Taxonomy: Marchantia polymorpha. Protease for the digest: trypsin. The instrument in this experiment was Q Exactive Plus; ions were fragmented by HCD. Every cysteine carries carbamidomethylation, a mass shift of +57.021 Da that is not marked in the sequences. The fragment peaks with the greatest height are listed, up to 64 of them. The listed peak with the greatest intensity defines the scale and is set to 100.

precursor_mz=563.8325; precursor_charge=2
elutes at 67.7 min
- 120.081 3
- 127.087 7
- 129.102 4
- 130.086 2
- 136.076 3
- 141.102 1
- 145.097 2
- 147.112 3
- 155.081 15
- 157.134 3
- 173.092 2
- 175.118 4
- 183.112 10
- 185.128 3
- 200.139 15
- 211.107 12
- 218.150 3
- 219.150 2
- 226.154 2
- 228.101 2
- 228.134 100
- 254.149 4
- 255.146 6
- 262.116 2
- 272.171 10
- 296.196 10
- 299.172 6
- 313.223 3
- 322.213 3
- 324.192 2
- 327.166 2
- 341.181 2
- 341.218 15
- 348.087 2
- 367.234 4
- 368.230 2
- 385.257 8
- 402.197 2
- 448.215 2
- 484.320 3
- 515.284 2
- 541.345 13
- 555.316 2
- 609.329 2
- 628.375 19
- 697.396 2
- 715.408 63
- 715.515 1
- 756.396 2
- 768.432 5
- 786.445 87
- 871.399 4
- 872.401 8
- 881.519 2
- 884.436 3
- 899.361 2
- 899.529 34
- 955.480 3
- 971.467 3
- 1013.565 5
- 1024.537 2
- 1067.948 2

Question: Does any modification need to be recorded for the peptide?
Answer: No modifications to list.

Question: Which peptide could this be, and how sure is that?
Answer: LNIASSGVLPR
Probability correct: 99%

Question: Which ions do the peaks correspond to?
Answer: 157.134 int. IA-CO, 175.118 y1, 185.128 int. IA, 200.139 a2, 211.107 b2-NH3, 228.134 b2, 255.146 y2-NH3, 272.171 y2, 299.172 int. NIA, 313.223 a3, 324.192 b3-NH3, 341.218 b3, 367.234 int. GVLP, 368.230 y3-NH3, 385.257 y3, 484.320 y4, 541.345 y5, 555.316 parent-NH3++, 628.375 y6, 697.396 y7-H2O, 715.408 y7, 768.432 y8-H2O, 786.445 y8, 881.519 y9-H2O, 899.529 y9, 1013.565 y10